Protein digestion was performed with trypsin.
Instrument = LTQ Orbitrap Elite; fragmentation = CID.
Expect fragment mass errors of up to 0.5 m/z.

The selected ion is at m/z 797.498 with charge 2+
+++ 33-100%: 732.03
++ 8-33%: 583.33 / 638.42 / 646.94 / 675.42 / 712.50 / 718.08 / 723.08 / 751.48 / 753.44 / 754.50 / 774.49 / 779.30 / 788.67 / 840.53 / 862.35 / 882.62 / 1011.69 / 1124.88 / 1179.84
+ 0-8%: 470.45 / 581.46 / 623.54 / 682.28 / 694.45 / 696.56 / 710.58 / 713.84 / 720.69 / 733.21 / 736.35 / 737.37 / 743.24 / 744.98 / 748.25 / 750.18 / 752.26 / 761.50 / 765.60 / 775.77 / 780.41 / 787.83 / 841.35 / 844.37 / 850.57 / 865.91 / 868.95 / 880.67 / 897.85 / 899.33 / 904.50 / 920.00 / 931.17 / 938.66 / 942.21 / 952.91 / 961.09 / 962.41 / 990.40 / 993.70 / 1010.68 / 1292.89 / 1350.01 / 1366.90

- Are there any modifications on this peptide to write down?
  No modifications to list.

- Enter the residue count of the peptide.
  Number of residues: 14.

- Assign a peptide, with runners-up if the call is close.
  VKELLEKPEILGIL (confident)

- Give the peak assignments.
  754.50 = y7, 882.62 = y8, 1011.69 = y9, 1124.88 = y10, 1366.90 = y12, 470.45 = b4, 583.33 = b5, 712.50 = b6, 840.53 = b7, 1179.84 = b10, 1292.89 = b11, 646.94 = b11++, 732.03 = b13++, 993.70 = y9-H2O, 694.45 = b6-H2O, 788.67 = precursor-H2O++, 841.35 = b7 isotope

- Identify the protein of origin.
  Dihydrolipoamide acetyltransferase (pdhC, Q4A9I2, Mesomycoplasma hyopneumoniae), residues 293 to 306.